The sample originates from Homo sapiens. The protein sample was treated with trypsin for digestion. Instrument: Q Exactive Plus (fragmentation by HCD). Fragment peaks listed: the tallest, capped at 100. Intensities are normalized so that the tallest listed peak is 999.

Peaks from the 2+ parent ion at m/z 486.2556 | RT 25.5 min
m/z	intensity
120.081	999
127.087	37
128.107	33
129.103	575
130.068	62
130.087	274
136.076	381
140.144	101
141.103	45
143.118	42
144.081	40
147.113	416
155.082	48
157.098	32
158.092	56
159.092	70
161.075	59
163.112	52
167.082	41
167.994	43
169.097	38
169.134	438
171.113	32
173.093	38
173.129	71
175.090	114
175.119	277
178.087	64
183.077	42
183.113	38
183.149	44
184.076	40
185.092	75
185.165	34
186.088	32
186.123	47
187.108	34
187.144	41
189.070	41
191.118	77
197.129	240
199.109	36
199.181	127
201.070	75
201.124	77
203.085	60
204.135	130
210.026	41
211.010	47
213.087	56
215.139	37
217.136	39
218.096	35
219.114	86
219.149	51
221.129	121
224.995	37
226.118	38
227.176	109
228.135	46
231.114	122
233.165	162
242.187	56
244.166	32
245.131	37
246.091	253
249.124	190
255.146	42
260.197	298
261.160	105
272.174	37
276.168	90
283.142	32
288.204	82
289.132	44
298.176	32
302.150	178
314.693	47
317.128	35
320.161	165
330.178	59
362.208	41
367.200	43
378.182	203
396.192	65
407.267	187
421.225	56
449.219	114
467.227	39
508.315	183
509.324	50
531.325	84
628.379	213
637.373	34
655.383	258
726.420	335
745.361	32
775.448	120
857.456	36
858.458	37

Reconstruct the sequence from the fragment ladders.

A neutral mass of 970.497 Da follows from the precursor at m/z 486.2556 with charge 2+.

We read the y series from the C-terminus, starting from water plus a proton (19.018):
y1 147.113: +128.095 = K
y2 260.197: +113.084 = L/I
y3 407.267: +147.070 = F
y4 508.315: +101.048 = T
y5 655.383: +147.068 = F
y6 726.420: +71.037 = A
y7 857.456: +131.036 = M
How far from the last y ion to MH+? 114.05 = maybe N, or G + G

b-ion ladder, read starting at the N-terminus, from a single proton (1.007):
b ion 246.091: +245.084 = a mass that would fit M + N
b ion 317.128: +71.037 = A

These steps get as far as [114.05 Da]MAFTFLK, leaving the gaps open. Each L may be isoleucine.

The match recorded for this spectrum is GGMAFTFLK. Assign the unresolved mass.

GG accounts for the 114.05 gap (calc. 114.043).
Peptide mass: 970.495 Da (calculated).

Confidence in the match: 99%
Annotated peaks:
Imm-F: 120.081
y1-H2O: 129.103
y1: 147.113
y6: 726.420
y2: 260.197
y1-NH3: 130.087
y5: 655.383
b3: 246.091
internal FTF-H2O: 378.182
y3: 407.267
y4: 508.315
internal AFT-H2O: 302.150
internal AFT: 320.161
internal FTF: 396.192
y2-H2O: 242.187
a4: 289.132
internal TFL: 362.208
internal AFTF: 467.227
y7 isotope: 858.458
y7: 857.456
b4: 317.128
a3: 218.096
y5-H2O: 637.373